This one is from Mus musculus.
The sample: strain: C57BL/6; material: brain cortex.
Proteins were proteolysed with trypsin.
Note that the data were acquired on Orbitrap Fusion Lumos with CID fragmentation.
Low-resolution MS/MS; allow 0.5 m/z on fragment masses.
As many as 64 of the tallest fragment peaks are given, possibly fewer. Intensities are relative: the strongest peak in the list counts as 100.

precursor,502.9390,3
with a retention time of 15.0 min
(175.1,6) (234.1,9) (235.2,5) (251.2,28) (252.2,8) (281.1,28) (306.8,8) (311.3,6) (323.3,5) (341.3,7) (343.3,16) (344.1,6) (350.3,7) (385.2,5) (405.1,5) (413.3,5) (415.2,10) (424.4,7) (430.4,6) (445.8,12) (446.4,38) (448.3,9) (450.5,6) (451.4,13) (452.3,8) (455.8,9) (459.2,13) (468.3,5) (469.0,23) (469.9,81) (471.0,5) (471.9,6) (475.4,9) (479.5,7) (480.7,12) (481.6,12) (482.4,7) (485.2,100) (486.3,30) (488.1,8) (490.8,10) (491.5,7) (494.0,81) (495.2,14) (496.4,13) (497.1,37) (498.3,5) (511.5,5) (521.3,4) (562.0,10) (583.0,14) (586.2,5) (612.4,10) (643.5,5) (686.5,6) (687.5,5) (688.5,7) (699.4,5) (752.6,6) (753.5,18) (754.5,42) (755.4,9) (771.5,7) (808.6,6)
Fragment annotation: y1 175.1, y3 343.3, y6 612.4, y6^2 306.8, y7 699.4, y7^2 350.3, y10^2 511.5, y11^2 562.0, y13^3 455.8, b4 385.2, b8 808.6, b9^2 448.3, b12^2 583.0, b5-18 468.3
Proposed peptide: AANKTPPKSPGDPAR
How sure: near certain, 98%
Mods: none
Formula: C64H107N21O21
Calculated monoisotopic mass: 1505.7950 Da
Precursor error: +0.1 ppm
Backbone bonds with an ion: 7 of 14
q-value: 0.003
Protein match: Tubulin polymerization-promoting protein (Tppp, Q7TQD2)
Taxon: Mus musculus
Precursor neutral mass: 1505.795 Da
Order taken from the database: N3-K4, P6-K8, P10-D12, P13-A14